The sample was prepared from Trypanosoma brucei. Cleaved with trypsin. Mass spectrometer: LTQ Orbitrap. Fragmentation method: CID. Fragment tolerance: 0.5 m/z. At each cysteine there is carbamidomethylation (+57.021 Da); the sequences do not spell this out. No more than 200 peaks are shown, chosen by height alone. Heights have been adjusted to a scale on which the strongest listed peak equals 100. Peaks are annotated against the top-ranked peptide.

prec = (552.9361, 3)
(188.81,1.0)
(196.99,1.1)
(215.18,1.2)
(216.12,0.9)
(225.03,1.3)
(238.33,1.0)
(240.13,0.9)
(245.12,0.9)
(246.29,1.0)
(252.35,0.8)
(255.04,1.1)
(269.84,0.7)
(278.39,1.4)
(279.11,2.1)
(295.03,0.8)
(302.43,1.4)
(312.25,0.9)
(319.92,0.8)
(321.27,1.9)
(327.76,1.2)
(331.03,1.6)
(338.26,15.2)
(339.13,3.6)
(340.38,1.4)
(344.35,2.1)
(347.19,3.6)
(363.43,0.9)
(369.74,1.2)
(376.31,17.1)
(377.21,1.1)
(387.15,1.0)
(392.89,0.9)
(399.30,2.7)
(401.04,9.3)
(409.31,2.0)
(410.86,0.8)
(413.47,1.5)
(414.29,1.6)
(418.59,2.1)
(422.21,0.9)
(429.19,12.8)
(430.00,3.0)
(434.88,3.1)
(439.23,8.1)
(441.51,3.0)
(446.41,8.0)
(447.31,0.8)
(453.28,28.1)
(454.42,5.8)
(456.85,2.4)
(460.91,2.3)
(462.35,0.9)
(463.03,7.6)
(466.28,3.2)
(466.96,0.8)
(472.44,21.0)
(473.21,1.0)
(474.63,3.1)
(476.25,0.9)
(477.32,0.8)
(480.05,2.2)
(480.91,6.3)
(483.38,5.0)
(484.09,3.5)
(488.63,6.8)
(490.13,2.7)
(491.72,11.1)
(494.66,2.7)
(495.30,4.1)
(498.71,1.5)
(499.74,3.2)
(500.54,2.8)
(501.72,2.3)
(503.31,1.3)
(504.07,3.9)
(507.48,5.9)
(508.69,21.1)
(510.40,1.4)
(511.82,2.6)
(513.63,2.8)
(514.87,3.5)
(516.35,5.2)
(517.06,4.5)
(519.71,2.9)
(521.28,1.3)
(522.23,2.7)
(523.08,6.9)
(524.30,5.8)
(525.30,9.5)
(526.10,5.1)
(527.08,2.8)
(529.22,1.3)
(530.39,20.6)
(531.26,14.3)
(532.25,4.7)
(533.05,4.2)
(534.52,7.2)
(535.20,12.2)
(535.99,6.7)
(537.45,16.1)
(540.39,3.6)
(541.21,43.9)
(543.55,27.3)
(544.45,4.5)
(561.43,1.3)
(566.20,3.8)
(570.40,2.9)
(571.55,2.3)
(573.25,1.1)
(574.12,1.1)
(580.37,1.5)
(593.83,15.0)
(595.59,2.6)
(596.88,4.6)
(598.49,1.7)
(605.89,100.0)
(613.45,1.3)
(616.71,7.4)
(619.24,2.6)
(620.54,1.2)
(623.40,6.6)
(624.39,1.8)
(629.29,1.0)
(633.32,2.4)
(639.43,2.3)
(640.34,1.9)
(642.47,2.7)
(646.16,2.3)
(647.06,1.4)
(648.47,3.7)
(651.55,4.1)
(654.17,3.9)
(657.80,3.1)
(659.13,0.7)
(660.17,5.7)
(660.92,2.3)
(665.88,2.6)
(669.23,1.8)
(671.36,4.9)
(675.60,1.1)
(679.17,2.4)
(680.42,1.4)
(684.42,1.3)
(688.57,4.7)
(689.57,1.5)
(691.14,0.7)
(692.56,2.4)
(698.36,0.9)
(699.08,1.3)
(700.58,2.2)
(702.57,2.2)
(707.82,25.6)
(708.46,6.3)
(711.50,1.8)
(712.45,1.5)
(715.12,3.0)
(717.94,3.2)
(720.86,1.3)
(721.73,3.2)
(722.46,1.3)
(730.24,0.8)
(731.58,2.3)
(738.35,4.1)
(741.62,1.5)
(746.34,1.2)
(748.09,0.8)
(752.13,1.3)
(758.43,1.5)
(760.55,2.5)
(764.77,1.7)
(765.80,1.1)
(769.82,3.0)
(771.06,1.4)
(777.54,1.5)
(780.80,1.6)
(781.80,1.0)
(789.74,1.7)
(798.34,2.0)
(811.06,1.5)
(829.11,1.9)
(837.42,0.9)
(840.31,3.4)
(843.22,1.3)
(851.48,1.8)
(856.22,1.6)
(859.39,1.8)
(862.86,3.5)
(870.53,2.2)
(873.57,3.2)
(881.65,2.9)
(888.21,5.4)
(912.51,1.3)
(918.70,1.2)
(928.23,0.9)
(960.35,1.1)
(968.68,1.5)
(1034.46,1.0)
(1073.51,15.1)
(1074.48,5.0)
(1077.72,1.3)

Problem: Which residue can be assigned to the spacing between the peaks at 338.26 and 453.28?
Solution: Subtraction gives 115.02, which matches the residue mass of aspartate (D) (115.03).

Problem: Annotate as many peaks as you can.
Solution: 338.26 (y2); 376.31 (y6^2); 429.19 (b4-18); 430.00 (b4-18 isotope); 453.28 (y3); 454.42 (y3 isotope); 472.44 (y12^3); 491.72 (y8^2); 508.69 (b9-18^2); 537.45 (b10-18^2); 566.20 (y4); 593.83 (b11-18^2); 605.89 (y10^2); 623.40 (y5); 624.39 (y5 isotope); 707.82 (y12^2); 1073.51 (b10-18); 1074.48 (b10-18 isotope)

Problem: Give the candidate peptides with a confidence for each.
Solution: EIGFDNTEKGLDYR
Confidence: almost certain, 99%

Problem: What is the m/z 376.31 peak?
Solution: Ion y6^2 is the peak at m/z 376.31: the last 6 residues (KGLDYR), charge 2+.